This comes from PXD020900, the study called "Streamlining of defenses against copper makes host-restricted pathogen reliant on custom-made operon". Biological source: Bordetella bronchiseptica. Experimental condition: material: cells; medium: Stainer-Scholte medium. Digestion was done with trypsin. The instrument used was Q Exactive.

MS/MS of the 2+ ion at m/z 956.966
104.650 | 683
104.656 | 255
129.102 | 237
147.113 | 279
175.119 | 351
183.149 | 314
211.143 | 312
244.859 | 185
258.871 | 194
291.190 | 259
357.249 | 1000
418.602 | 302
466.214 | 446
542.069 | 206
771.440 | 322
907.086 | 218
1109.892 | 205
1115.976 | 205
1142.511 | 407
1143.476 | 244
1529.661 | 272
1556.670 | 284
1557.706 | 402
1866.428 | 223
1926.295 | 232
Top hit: RGHDAAQAGYDAAGSQPLK
Confidence: 60%
Explained peaks: 357.249 y3; 466.214 b4; 1142.511 b11; 771.440 y8; 1556.670 b16; 147.113 y1; 129.102 y1-H2O